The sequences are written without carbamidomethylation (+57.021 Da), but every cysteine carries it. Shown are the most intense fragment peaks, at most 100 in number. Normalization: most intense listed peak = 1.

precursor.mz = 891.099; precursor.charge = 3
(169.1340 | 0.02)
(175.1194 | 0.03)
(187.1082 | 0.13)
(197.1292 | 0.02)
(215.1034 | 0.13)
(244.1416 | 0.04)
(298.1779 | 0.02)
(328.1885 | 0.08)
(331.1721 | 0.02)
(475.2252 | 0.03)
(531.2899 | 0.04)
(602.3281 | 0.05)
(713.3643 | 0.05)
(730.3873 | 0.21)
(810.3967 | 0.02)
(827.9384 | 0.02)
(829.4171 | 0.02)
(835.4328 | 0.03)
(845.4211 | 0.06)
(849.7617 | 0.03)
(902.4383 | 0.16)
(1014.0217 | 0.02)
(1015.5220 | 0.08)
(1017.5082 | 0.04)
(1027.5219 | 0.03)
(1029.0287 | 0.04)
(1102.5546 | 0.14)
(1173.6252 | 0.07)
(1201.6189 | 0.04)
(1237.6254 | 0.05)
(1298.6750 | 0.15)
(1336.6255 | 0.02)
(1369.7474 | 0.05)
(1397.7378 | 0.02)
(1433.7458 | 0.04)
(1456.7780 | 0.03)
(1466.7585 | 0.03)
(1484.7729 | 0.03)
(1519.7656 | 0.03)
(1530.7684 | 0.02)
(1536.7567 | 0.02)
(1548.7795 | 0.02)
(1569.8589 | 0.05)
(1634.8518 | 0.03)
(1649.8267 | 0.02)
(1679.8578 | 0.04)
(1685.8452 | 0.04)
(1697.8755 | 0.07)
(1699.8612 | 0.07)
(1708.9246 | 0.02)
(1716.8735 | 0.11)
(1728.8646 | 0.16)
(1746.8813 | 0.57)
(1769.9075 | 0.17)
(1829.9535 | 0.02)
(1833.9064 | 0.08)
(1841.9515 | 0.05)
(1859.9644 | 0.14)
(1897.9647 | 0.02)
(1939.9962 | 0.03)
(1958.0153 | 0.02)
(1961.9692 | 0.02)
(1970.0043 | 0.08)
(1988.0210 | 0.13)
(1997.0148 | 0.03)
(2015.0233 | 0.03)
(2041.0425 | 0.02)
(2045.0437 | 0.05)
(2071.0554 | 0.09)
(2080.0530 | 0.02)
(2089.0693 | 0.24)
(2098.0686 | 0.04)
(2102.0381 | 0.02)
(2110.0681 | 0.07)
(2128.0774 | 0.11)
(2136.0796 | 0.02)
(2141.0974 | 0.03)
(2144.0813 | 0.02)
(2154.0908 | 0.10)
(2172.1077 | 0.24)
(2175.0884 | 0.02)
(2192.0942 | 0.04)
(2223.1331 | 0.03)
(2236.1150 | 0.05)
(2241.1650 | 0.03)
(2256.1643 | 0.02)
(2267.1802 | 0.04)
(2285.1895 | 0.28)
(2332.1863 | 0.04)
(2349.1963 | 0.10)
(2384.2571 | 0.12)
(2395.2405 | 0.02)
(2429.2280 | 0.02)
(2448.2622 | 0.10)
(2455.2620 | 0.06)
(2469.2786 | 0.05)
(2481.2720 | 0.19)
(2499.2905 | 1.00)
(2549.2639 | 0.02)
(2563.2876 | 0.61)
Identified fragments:
175.1194	y1
1519.7656	b15
1746.8813	b17
328.1885	y6-H3PO4^2+
1685.8452	y17-H3PO4
2144.0813	y21-H3PO4
1728.8646	b17-H2O
Peptide: STIQRQSSVSSTASVNLGDPGS[Phospho]TRR - 0.35
Precursor neutral mass: 2670.275 Da

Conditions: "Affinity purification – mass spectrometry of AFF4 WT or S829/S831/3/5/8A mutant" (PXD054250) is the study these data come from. Organism: Homo sapiens. Sample conditions: strain: HEK293T; material: cells; treatment: insulin; dose: 100 nM; time: 30 min; extract: anti-FLAG immunoprecipitation. Digestion was done with trypsin. Data were collected on Orbitrap Fusion Lumos. Processing: isotope clusters collapsed and converted to charge 1; other peaks left as measured.